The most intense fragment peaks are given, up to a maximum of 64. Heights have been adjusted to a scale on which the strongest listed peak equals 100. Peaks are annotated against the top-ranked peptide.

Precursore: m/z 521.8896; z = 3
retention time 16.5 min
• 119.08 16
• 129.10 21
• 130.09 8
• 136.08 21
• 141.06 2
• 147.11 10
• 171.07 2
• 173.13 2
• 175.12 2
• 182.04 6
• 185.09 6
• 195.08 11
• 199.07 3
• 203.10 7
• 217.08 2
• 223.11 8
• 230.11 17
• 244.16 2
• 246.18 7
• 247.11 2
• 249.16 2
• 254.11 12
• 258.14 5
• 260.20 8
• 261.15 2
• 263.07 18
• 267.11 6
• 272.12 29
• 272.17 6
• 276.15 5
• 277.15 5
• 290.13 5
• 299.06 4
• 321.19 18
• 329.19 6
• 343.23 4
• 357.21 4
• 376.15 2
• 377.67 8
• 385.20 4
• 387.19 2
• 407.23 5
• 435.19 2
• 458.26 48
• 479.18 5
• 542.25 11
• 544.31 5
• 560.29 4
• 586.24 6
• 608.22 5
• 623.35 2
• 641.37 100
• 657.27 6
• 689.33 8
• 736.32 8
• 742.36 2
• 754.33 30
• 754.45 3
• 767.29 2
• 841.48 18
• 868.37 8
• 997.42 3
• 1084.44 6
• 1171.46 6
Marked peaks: 147.11 = y1; 276.15 = y2; 203.10 = y3(2+); 542.25 = y4; 657.27 = y5; 754.33 = y6; 377.67 = y6(2+); 868.37 = y7; 997.42 = y8; 1084.44 = y9; 586.24 = y10(2+); 230.11 = b2; 129.10 = y1-H2O; 130.09 = y1-NH3; 258.14 = y2-H2O; 387.19 = y3-H2O; 736.32 = y6-H2O; 376.15 = b3-NH3; 479.18 = internal PDHE; 136.08 = immonium Y
Sequence: TQYSSENPDHEEK - secure, 99%
Modifications: none | Calculated monoisotopic mass: 1562.6485 Da | Intensity explained: 31% | Bonds covered: 11 of 12 | Protein: ELMOD (MEDL_60863, A0A8S3UUX6) | Protein positions: 103-115 | Precursor neutral mass: 1562.647 Da

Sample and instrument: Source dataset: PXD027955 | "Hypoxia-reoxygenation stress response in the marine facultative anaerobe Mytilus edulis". Source species: Mytilus edulis. Recorded for this sample: material: digestive gland mitochondria; extract: phosphoprotein enrichment; treatment: normoxic control. Digestion of the proteins employed trypsin. Analysis was carried out on Q Exactive.